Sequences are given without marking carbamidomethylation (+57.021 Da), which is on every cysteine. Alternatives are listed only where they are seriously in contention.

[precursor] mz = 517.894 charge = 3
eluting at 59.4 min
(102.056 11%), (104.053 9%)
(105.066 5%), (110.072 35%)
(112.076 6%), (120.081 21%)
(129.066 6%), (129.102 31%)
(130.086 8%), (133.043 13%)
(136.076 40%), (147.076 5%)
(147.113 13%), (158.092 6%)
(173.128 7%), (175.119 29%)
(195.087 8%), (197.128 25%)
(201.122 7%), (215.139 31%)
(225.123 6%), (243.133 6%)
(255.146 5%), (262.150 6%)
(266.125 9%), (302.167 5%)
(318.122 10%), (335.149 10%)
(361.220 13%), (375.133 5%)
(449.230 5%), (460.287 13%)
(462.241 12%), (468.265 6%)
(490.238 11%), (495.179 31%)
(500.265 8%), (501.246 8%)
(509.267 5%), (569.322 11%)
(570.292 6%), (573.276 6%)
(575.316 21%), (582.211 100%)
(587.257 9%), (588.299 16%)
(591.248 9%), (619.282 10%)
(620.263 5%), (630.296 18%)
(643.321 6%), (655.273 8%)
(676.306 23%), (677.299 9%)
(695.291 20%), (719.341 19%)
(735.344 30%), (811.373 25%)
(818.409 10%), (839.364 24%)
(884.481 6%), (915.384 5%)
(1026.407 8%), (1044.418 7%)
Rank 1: ELAGHT[Formyl]GYLSCCR
Confidence in the match: probable
Bond coverage: 9 of 12
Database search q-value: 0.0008
Protein: Guanine nucleotide-binding protein G(I)/G(S)/G(T) subunit beta-1 (Gnb1, P62874)
Location: 138-150
Species: Mus musculus
Residues the ladder does not order: E1-L2, A3-G4, G7-Y8
Peak identities:
mz,ion
582.211,y4
136.076,imm Y
110.072,imm H
495.179,y3
215.139,a2
175.119,y1
839.364,b8-H2O
676.306,b7-H2O
695.291,y5
133.043,imm C(cam)
490.238,b5-H2O
102.056,a1
335.149,y2
318.122,y2-NH3
619.282,b6-H2O
266.125,internal AGH
591.248,y9^2+
195.087,internal GH
1026.407,y8-H2O
655.273,y11^2+
1044.418,y8
173.128,internal LS-CO
201.122,internal LS
129.066,internal AG
225.123,b2-H2O
243.133,b2
158.092,y1-NH3
915.384,y7

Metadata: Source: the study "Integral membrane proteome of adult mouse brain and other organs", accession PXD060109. The sample originates from Mus musculus. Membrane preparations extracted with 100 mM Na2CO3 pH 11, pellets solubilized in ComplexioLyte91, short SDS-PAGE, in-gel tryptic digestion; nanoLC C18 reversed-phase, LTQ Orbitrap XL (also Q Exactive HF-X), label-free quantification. The sample: genotype: wild type; material: forebrain; extract: integral membrane fraction (carbonate-extracted); time: adult. The protein sample was treated with trypsin for digestion.